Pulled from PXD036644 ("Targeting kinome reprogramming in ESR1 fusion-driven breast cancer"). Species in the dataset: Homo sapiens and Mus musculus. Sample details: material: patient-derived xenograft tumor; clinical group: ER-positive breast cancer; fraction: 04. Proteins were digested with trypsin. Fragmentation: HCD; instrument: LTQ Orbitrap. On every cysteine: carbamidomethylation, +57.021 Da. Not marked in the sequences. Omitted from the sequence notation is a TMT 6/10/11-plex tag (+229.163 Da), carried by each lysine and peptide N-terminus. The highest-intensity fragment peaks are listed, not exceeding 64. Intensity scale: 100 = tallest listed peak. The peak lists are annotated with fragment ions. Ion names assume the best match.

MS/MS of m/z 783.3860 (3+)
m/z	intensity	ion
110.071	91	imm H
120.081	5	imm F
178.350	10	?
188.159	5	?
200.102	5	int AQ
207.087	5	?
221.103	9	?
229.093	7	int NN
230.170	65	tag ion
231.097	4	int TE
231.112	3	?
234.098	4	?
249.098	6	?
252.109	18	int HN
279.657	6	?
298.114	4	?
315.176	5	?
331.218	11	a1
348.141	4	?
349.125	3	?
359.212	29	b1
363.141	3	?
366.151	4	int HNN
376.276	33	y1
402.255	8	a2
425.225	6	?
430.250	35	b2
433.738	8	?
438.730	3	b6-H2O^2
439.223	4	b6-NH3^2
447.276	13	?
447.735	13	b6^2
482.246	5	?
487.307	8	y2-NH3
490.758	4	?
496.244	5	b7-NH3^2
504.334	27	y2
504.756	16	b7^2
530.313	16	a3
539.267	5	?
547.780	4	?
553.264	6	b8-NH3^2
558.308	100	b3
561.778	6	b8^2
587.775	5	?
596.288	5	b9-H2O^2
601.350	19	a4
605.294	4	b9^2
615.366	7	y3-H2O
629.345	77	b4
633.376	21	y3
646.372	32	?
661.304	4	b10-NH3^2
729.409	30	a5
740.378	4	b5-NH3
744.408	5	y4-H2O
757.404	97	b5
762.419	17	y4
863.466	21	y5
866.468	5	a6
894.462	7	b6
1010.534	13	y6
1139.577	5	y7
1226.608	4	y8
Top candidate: EAQAQHNNSEFTEEQK
Assignment confidence: high, 99%
Mods: only the fixed ones
Explained intensity: 85%
Bonds covered: 15 of 15
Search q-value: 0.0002
Observed mass: 2347.136 Da
Order not shown by the fragments: none